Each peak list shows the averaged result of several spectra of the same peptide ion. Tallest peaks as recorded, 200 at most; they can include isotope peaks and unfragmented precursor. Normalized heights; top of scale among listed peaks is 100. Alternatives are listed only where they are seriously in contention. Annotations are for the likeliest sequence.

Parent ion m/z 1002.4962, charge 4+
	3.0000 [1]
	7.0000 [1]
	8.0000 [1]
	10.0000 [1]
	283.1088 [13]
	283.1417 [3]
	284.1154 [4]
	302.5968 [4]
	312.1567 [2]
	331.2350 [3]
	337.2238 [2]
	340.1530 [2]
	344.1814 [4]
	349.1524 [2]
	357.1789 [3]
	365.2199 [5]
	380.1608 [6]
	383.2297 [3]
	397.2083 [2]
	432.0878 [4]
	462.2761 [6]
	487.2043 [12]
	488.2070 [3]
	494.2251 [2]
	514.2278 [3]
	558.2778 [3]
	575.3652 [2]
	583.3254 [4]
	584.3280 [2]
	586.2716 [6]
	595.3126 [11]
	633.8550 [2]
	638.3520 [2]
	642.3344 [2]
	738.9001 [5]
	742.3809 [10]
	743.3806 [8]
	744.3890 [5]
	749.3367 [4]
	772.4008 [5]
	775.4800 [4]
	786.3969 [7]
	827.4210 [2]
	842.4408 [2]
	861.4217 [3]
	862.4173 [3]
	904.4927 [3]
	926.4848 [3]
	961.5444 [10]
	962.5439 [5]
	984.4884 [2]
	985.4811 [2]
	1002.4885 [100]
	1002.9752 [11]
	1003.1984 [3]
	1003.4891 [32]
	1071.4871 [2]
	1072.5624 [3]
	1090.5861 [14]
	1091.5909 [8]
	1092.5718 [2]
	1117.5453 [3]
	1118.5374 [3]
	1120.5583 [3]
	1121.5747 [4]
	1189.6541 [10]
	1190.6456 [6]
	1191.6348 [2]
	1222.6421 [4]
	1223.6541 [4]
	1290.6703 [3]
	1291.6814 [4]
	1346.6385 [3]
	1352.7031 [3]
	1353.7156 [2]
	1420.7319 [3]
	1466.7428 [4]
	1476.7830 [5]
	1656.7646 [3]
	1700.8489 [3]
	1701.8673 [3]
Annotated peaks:
331.2350: y3 +ALK
462.2761: y4 +M
575.3652: y5 +I
775.4800: y7 +SL
961.5444: y9 +GE
1090.5861: y10 +E
1189.6541: y11 +V
1352.7031: y12 +Y
1466.7428: y13 +N
1700.8489: y15 +SF
487.2043: b4
586.2716: b5 +V
749.3367: b6 +Y
862.4173: b7 +L
1656.7646: b15
1072.5624: y10-H2O
842.4408: y15-NH3^2+
1420.7319: y26-H2O^2+
340.1530: b3-H2O
558.2778: a5
1002.4885: prec^4+
283.1417: APN internal
349.1524: SFN internal
488.2070: b4 isotope
962.5439: y9 isotope
1091.5909: y10 isotope
1190.6456: y11 isotope
1191.6348: y11 2nd isotope
1353.7156: y12 isotope
1701.8673: y15 isotope
Best match: DIEEVYLN(+0.98)GDLEHGAPNILNVSFNYVEGESLIMALK
Match confidence: moderate
Other possibilities: DIEEVYLNGDLEHGAPN(+0.98)ILNVSFNYVEGESLIMALK (very low); DIEEVYLNGDLEHGAPNILN(+0.98)VSFNYVEGESLIMALK (very low)
The peaks do not settle the modification site.
Source protein: Cysteine desulfurase IscS (iscS, P0A6B7)
Protein's organism: Escherichia coli

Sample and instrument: Sample origin: Escherichia coli. Dissociation method: HCD.